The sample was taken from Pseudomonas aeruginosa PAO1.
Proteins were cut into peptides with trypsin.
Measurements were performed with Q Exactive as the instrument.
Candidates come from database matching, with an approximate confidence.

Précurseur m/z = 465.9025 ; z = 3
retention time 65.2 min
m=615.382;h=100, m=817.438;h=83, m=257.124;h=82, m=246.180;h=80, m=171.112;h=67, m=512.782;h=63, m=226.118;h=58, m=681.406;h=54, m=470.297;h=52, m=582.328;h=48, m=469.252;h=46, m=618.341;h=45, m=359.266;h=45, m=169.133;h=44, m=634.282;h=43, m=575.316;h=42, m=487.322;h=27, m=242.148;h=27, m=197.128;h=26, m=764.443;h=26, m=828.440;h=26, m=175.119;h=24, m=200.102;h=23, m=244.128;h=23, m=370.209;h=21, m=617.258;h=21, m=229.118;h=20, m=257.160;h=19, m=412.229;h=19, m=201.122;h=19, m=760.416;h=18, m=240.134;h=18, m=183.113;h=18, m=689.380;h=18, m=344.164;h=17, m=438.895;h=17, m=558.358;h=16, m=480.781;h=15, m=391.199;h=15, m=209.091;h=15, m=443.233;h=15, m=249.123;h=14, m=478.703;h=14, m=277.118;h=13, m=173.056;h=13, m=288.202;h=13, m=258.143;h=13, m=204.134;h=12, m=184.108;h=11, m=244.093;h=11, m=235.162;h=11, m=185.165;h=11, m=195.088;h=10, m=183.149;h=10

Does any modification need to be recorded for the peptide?
Yes, it is modified: oxidation on M6.

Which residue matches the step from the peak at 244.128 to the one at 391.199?
gap=147.071; residue=phenylalanine (F); residue mass=147.068

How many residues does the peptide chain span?
A total of 12 residues.

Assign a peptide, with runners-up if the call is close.
DKFENM[+15.9949]GAQLVK
How sure: 99%

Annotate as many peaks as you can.
246.180 (y2), 359.266 (y3), 487.322 (y4), 558.358 (y5), 615.382 (y6), 244.128 (b2), 391.199 (b3), 634.282 (b5), 470.297 (y4-17), 226.118 (b2-18), 617.258 (b5-17), 257.124 (int GAQ), 370.209 (int GAQL)
Likely also present: LGAASVDLGK/2 at m/z 465.77, with 171.112 (b2), 204.134 (y2), 242.148 (b3), 618.341 (y6), 689.380 (y7), 760.416 (y8), 817.438 (y9)